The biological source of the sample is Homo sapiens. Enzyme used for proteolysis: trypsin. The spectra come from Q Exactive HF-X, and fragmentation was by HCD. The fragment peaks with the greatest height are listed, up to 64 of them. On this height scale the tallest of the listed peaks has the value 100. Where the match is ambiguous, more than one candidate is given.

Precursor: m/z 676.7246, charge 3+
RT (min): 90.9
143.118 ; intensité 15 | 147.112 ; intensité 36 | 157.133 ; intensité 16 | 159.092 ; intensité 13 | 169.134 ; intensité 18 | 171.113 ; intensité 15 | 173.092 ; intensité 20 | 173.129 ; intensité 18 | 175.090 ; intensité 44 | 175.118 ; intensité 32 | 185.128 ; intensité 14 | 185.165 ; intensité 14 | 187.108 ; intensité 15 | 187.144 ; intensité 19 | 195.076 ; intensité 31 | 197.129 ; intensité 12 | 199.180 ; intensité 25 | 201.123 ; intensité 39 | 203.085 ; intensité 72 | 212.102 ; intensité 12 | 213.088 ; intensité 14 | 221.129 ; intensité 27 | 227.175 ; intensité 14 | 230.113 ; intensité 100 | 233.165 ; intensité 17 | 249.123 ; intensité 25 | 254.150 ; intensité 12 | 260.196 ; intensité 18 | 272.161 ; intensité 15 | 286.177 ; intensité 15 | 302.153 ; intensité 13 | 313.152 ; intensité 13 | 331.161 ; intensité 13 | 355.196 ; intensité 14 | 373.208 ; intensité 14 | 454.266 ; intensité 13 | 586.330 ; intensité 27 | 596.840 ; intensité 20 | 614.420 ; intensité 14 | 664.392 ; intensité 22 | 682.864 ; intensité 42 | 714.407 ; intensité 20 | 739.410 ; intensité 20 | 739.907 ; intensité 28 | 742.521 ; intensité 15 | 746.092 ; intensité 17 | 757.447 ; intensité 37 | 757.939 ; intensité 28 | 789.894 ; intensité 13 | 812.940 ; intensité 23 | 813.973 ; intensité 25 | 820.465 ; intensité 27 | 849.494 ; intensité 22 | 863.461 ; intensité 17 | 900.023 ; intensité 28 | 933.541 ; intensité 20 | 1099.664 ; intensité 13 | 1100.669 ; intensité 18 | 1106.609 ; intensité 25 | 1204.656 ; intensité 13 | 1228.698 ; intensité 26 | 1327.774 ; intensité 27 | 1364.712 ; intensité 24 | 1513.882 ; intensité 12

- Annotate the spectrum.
  147.112 -> y1, 212.102 -> b2-18, 213.088 -> b2-17, 230.113 -> b2, 254.150 -> int(AIS-18), 260.196 -> y2, 272.161 -> int(AIS), 286.177 -> int(TAI), 313.152 -> b3-18, 331.161 -> b3, 373.208 -> int(TAIS), 614.420 -> y5, 664.392 -> y11^2, 742.521 -> y6, 757.447 -> y13^2, 813.973 -> y14^2, 849.494 -> y15^2, 900.023 -> y16^2, 1099.664 -> y9, 1228.698 -> y10, 1327.774 -> y11, 1513.882 -> y13

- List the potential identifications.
  TQTAISVVEEDLKLLQLK - very high, 99%

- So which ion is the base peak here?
  m/z: 230.113 | Ion: b2 | Description: the first 2 residues (TQ), charge 1+

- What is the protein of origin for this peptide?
  Transport and Golgi organization protein 1 homolog (MIA3, Q5JRA6), residues 1460 to 1477.

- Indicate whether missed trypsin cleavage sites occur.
  Yes, 1; the enzyme did not cut after K13.